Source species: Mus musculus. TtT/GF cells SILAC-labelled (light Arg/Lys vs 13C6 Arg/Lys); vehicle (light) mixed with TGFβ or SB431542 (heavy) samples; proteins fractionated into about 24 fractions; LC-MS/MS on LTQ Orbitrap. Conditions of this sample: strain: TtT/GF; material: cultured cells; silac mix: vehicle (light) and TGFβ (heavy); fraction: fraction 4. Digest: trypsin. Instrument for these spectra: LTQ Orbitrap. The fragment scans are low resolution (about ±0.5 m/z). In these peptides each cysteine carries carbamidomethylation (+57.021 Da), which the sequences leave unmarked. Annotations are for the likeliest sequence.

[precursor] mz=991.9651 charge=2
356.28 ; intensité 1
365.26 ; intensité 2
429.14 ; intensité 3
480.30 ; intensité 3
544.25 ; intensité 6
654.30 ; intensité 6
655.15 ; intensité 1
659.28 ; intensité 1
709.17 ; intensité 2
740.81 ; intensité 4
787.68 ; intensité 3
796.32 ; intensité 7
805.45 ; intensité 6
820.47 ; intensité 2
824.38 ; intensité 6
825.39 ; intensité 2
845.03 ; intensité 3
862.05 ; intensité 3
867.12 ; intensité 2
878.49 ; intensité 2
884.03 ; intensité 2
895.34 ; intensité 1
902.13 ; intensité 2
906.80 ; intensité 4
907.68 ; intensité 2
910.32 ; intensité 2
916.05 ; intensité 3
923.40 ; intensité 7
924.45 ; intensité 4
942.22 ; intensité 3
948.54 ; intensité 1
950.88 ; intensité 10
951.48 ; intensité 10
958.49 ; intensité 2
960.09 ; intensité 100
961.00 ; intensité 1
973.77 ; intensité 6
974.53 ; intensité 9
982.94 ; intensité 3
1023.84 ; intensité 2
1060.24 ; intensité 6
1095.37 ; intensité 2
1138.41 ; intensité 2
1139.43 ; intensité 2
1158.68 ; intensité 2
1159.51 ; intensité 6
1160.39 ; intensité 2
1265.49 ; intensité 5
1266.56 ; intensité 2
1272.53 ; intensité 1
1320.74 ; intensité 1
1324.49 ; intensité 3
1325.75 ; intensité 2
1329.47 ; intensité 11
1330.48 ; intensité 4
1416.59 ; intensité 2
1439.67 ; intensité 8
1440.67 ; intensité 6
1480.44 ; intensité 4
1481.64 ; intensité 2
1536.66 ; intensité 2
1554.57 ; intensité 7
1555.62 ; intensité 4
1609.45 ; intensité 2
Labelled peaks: 429.14 y_3 +M(+15.99)EK(+6.02) | 544.25 y_4 +D | 1060.24 y_8 | 1480.44 y_12 | 740.81 y_12^2+ | 1609.45 y_13 +E | 805.45 y_13^2+ | 862.05 y_14^2+ +I | 910.32 y_15^2+ +P | 923.40 b_8 | 1324.49 b_11 +TNW | 1439.67 b_12 +D | 1554.57 b_13 +D | 942.22 y_7-17 | 982.94 p-18^2+ | 924.45 b_8 isotope | 1440.67 b_12 isotope | 1555.62 b_13 isotope
Sequence: YPIEHGIITNWDDM(+15.99)EK(+6.02)
ID confidence: near certain
Also possible: none found
PTMs: oxidation on M14 and a heavy SILAC label on K16 | Elemental formula: C82[13C]6H129N21O29S | Monoisotopic mass: 1981.9187 Da | Error: -1.5 ppm | Matched intensity: 25% | Residues whose order the peaks leave open: H5-I8, T9-W11, M14-K16